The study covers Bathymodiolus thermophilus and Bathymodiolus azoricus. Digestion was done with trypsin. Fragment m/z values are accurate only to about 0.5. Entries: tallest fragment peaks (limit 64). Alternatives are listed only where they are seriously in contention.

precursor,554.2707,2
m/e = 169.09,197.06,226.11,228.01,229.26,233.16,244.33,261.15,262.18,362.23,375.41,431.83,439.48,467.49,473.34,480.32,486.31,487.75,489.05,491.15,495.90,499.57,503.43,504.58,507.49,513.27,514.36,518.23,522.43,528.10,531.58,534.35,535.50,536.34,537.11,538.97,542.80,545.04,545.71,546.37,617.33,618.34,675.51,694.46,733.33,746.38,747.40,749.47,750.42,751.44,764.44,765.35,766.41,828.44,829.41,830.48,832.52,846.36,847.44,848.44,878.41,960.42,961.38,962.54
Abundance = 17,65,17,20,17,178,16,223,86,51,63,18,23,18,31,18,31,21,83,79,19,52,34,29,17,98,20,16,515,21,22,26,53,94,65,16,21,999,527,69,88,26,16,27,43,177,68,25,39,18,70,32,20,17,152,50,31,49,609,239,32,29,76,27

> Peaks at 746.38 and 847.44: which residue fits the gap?
The separation is 101.06, consistent with threonine (T) at residue mass 101.05.

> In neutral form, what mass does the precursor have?
1106.527 Da; that is (m/z − 1.00728) times 2.

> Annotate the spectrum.
262.18 → y(2)
503.43 → y(4)
617.33 → y(5)
746.38 → y(6)
847.44 → y(7)
960.42 → y(8)
261.15 → b(2)
362.23 → b(3)
491.15 → b(4)
733.33 → b(6)
846.36 → b(7)
961.38 → b(8)
486.31 → y(4)-NH3
473.34 → b(4)-H2O
828.44 → b(7)-H2O
233.16 → a(2)
829.41 → b(7)-NH3 or y(7)-H2O
545.04 → parent-H2O++
618.34 → y(5) 13C
747.40 → y(6) 13C
848.44 → y(7) 13C
962.54 → b(8) 13C

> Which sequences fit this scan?
M[Oxidation]LTENQIDK
Probability correct: 99%

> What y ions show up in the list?
y2, y4, y5, y6, y7 and y8.